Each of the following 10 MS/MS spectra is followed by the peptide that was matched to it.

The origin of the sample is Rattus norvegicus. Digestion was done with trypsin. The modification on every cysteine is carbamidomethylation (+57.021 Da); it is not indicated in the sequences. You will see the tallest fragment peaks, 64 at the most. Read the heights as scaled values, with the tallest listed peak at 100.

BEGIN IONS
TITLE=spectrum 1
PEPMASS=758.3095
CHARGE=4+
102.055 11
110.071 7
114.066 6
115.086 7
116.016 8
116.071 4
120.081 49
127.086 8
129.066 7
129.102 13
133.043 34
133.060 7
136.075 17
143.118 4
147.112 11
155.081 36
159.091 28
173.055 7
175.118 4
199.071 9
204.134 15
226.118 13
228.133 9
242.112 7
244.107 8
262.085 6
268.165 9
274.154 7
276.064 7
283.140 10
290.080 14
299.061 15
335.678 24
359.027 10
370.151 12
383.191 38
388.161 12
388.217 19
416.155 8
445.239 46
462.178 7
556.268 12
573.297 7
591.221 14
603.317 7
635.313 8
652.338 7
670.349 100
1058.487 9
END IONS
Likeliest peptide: GDGWYCECSPGFCEPGLDCLPQGPSGK
Confidence: strong
Modifications: only the fixed ones
Precursor error: +0.0 ppm
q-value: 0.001
Measured neutral mass: 3029.209 Da
Fragment ions: 670.349 -> y_7 | 120.081 -> immonium F | 445.239 -> y_5 | 383.191 -> internal PGLD | 155.081 -> internal PG | 133.043 -> immonium C(cam) | 159.091 -> immonium W | 335.678 -> y_7++ | 388.217 -> y_4 | 136.075 -> immonium Y | 204.134 -> y_2 | 591.221 -> internal PGFCE | 290.080 -> internal CE | 226.118 -> internal PQ | 129.102 -> y_1-H2O | 388.161 -> a_4 | 556.268 -> y_6-NH3 | 102.055 -> immonium E | 147.112 -> y_1 | 283.140 -> internal PQG | 1058.487 -> y_10 | 268.165 -> internal PGL | 244.107 -> internal GW | 127.086 -> internal PG-CO | 416.155 -> b_4 | 276.064 -> internal DC | 573.297 -> y_6 | 242.112 -> internal SPG | 173.055 -> b_2 | 462.178 -> internal PGFC | 652.338 -> y_7-H2O | 262.085 -> internal CE-CO

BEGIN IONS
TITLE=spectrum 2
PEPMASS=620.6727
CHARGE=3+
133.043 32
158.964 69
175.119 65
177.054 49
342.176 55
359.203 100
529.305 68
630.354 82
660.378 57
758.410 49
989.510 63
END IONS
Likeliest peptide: RLIYNTNNLQTGIPSR
Confidence: strong
Modifications: none
Precursor error: -2.7 ppm
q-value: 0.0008
Measured neutral mass: 1858.996 Da
Fragment ions: 359.203 -> y_3 | 630.354 -> y_6 | 529.305 -> y_5 | 175.119 -> y_1 | 989.510 -> b_8 | 660.378 -> b_5 | 342.176 -> y_3-NH3 | 758.410 -> y_7

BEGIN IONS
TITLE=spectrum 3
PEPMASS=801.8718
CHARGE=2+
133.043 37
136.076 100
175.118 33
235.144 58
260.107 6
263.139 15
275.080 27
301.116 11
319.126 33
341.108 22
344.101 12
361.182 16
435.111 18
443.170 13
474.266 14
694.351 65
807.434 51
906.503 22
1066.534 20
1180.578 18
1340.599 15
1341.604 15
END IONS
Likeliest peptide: YVCNCVIGYIGER
Confidence: very strong
Modifications: only the fixed ones
Precursor error: -2.5 ppm
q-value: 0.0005
Measured neutral mass: 1601.729 Da
Fragment ions: 136.076 -> immonium Y | 694.351 -> y_6 | 235.144 -> a_2 | 807.434 -> y_7 | 133.043 -> immonium C(cam) | 175.118 -> y_1 | 275.080 -> internal CN | 906.503 -> y_8 | 1066.534 -> y_9 | 435.111 -> internal CNC | 1180.578 -> y_10 | 361.182 -> y_3 | 263.139 -> b_2 | 1341.604 -> y_11 isotope | 1340.599 -> y_11 | 474.266 -> y_4 | 260.107 -> internal VC

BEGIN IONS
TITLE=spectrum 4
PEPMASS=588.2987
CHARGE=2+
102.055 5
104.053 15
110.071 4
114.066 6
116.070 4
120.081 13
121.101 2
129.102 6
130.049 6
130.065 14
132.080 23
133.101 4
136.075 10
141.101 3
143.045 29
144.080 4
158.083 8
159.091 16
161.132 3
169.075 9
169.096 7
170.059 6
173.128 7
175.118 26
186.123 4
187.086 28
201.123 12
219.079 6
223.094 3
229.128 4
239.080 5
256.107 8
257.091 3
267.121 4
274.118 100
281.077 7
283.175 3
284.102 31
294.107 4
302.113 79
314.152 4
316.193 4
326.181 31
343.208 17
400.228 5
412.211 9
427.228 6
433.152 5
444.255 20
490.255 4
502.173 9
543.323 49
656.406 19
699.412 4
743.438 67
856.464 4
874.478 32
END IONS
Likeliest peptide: DWMSIVTPAR
Confidence: very strong
Modifications: none
Precursor error: +2.0 ppm
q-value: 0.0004
Measured neutral mass: 1174.583 Da
Fragment ions: 274.118 -> a_2 | 302.113 -> b_2 | 743.438 -> y_7 | 543.323 -> y_5 | 874.478 -> y_8 | 326.181 -> y_3-NH3 | 284.102 -> b_2-H2O | 175.118 -> y_1 | 444.255 -> y_4 | 656.406 -> y_6 | 343.208 -> y_3 | 159.091 -> immonium W | 104.053 -> immonium M | 201.123 -> internal SI | 502.173 -> b_4-H2O | 173.128 -> internal SI-CO | 169.096 -> internal PA | 219.079 -> internal MS | 427.228 -> y_4-NH3 | 433.152 -> b_3 | 229.128 -> y_2-NH3 | 856.464 -> y_8-H2O | 141.101 -> internal PA-CO

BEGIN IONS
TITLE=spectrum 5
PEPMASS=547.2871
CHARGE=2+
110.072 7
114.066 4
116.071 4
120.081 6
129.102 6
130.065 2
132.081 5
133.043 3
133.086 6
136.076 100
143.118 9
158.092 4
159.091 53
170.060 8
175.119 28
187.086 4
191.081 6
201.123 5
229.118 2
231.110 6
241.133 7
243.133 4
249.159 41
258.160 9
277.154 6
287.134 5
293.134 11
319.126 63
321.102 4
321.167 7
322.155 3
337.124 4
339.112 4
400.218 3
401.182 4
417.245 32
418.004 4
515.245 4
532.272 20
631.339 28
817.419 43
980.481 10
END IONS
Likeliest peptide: LYWVDLER
Confidence: very strong
Modifications: none
Precursor error: -0.7 ppm
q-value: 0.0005
Measured neutral mass: 1092.560 Da
Fragment ions: 136.076 -> immonium Y | 159.091 -> immonium W | 817.419 -> y_6 | 249.159 -> a_2 | 417.245 -> y_3 | 631.339 -> y_5 | 175.119 -> y_1 | 532.272 -> y_4 | 980.481 -> y_7 | 277.154 -> b_2 | 201.123 -> internal DL-CO | 287.134 -> y_2-NH3 | 515.245 -> y_4-NH3 | 158.092 -> y_1-NH3 | 243.133 -> internal LE | 401.182 -> internal WVD | 400.218 -> y_3-NH3 | 229.118 -> internal DL

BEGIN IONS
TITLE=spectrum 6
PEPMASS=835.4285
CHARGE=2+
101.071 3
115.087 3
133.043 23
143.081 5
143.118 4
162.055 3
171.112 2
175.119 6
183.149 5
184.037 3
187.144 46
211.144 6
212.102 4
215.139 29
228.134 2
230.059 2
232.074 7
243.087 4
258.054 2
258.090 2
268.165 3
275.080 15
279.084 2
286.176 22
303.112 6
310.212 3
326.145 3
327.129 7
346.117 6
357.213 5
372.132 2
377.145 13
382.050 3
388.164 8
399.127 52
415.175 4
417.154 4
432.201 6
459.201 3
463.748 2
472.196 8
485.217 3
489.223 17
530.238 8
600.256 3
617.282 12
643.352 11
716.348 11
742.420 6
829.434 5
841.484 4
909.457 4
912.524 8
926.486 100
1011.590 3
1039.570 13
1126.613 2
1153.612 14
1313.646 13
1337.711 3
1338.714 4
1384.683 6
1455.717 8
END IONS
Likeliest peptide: TIAACNLPIVQGPCR
Confidence: very strong
Modifications: only the fixed ones
Precursor error: -0.9 ppm
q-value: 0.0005
Measured neutral mass: 1668.842 Da
Fragment ions: 926.486 -> y_8 | 187.144 -> a_2 | 215.139 -> b_2 | 133.043 -> immonium C(cam) | 286.176 -> b_3 | 489.223 -> y_4 | 275.080 -> internal CN | 1153.612 -> y_10 | 1039.570 -> y_9 | 1313.646 -> y_11 | 617.282 -> y_5 | 716.348 -> y_6 | 472.196 -> y_4-NH3 | 1455.717 -> y_13 | 388.164 -> internal CNL | 232.074 -> internal AC | 211.144 -> internal LP | 303.112 -> internal AAC | 1384.683 -> y_12 | 346.117 -> internal ACN | 175.119 -> y_1 | 432.201 -> y_3 | 357.213 -> b_4 | 183.149 -> internal LP-CO | 143.081 -> internal AA | 829.434 -> y_7 | 909.457 -> y_8-NH3 | 415.175 -> y_3-NH3 | 417.154 -> internal AACN | 310.212 -> internal PIV | 485.217 -> internal CNLP | 459.201 -> internal ACNL | 101.071 -> immonium Q | 600.256 -> y_5-NH3 | 268.165 -> b_3-H2O | 115.087 -> internal AA-CO | 463.748 -> y_8++ | 258.090 -> internal PC | 228.134 -> internal NL

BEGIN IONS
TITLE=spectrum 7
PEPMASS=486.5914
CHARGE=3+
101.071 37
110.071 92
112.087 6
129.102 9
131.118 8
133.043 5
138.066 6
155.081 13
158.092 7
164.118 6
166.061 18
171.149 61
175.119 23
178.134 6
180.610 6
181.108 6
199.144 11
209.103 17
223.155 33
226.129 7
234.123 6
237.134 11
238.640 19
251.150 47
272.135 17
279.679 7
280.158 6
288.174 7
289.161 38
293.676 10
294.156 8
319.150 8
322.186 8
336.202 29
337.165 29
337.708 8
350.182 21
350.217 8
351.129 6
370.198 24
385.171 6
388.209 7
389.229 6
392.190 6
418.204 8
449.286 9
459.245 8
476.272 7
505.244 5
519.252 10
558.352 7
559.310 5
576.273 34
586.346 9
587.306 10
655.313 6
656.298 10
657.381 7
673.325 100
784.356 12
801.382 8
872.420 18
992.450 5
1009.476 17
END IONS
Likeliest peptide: VVHLHAQPGTENR
Confidence: very strong
Modifications: none
Precursor error: -0.8 ppm
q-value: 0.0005
Measured neutral mass: 1456.752 Da
Fragment ions: 673.325 -> y_6 | 110.071 -> immonium H | 171.149 -> a_2 | 251.150 -> internal HL | 289.161 -> y_2 | 101.071 -> immonium Q | 576.273 -> y_5 | 223.155 -> internal HL-CO | 336.202 -> b_3 | 337.165 -> y_6++ | 175.119 -> y_1 | 872.420 -> y_8 | 209.103 -> internal HA | 272.135 -> y_2-NH3 | 1009.476 -> y_9 | 155.081 -> internal PG | 784.356 -> y_7-NH3 | 237.134 -> internal VH | 199.144 -> b_2 | 519.252 -> y_4 | 293.676 -> b_5++ | 656.298 -> y_6-NH3 | 449.286 -> b_4 | 586.346 -> b_5 | 459.245 -> internal HLHA | 350.217 -> internal VHL | 322.186 -> internal LHA | 801.382 -> y_7 | 418.204 -> y_3 | 388.209 -> internal HLH | 657.381 -> b_6 | 558.352 -> a_5 | 158.092 -> y_1-NH3 | 112.087 -> immonium R-NH3 | 655.313 -> y_6-H2O | 392.190 -> y_7-H2O++ | 385.171 -> internal PGTE | 181.108 -> internal HA-CO | 505.244 -> y_9++ | 992.450 -> y_9-NH3

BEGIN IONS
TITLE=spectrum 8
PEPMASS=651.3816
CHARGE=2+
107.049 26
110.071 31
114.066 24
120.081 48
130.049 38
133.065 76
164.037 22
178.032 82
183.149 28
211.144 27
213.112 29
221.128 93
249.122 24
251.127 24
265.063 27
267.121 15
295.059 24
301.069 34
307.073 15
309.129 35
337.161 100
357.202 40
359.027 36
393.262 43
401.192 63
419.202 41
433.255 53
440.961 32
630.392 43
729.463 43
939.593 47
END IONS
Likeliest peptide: TFNPLVVVGLSR
Confidence: strong
Modifications: none
Precursor error: -1.3 ppm
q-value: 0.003
Measured neutral mass: 1300.749 Da
Fragment ions: 221.128 -> a_2 | 120.081 -> immonium F | 939.593 -> y_9 | 729.463 -> y_7 | 630.392 -> y_6 | 249.122 -> b_2

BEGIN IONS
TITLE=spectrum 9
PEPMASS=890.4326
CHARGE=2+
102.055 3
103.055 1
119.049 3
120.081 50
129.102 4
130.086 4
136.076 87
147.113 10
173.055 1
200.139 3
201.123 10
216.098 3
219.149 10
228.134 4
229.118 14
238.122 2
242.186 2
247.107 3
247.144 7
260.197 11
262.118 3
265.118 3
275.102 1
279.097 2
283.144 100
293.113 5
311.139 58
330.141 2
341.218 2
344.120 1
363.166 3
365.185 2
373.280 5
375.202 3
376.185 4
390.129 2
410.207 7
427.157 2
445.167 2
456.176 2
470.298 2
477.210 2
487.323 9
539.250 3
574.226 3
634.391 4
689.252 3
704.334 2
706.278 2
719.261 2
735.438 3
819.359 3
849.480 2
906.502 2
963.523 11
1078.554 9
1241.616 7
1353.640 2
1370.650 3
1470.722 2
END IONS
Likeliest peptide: YFVEYDGGNTFNILK
Confidence: very strong
Modifications: none
Precursor error: -0.5 ppm
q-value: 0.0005
Measured neutral mass: 1778.851 Da
Fragment ions: 283.144 -> a_2 | 136.076 -> immonium Y | 311.139 -> b_2 | 120.081 -> immonium F | 229.118 -> internal VE | 260.197 -> y_2 | 963.523 -> y_9 | 219.149 -> internal FV-CO | 201.123 -> internal VE-CO | 147.113 -> y_1 | 487.323 -> y_4 | 1078.554 -> y_10 | 247.144 -> internal FV | 410.207 -> b_3 | 1241.616 -> y_11 | 373.280 -> y_3 | 293.113 -> internal EY | 634.391 -> y_5 | 228.134 -> internal NI | 129.102 -> y_1-H2O | 376.185 -> internal FVE | 130.086 -> y_1-NH3 | 363.166 -> internal NTF | 375.202 -> internal FNI | 262.118 -> internal FN | 200.139 -> internal NI-CO | 265.118 -> internal EY-CO | 216.098 -> internal NT | 735.438 -> y_6 | 1370.650 -> y_12 | 102.055 -> immonium E | 539.250 -> b_4 | 477.210 -> internal NTFN | 330.141 -> internal GGNT | 1353.640 -> y_12-NH3 | 470.298 -> y_4-NH3 | 279.097 -> internal YD | 242.186 -> y_2-H2O | 906.502 -> y_8 | 849.480 -> y_7 | 341.218 -> internal NIL | 173.055 -> internal DG | 275.102 -> internal EY-H2O | 344.120 -> internal DGGN

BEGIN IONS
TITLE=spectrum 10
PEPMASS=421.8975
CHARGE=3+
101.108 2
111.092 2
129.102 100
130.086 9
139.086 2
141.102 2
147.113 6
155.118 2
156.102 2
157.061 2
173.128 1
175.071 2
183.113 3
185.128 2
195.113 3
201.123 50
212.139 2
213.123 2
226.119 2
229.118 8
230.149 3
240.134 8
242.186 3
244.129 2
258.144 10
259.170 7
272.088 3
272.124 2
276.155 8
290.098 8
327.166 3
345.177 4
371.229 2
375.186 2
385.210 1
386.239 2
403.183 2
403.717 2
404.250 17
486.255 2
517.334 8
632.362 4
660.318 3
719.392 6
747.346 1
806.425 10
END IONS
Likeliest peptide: TKDLSSDIKEK
Confidence: very strong
Modifications: none
Precursor error: -0.9 ppm
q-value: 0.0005
Measured neutral mass: 1262.671 Da
Fragment ions: 129.102 -> y_1-H2O | 404.250 -> y_3 | 806.425 -> y_7 | 258.144 -> y_2-H2O | 130.086 -> y_1-NH3 | 276.155 -> y_2 | 290.098 -> internal SSD | 517.334 -> y_4 | 259.170 -> y_4++ | 147.113 -> y_1 | 719.392 -> y_6 | 632.362 -> y_5 | 345.177 -> b_3 | 230.149 -> b_2 | 327.166 -> b_3-H2O | 272.088 -> internal SSD-H2O | 386.239 -> y_3-H2O | 486.255 -> b_9-NH3++ | 403.183 -> internal DLSS | 371.229 -> internal IKE | 212.139 -> b_2-H2O | 101.108 -> immonium K | 403.717 -> y_7++ | 213.123 -> b_2-NH3 | 747.346 -> b_7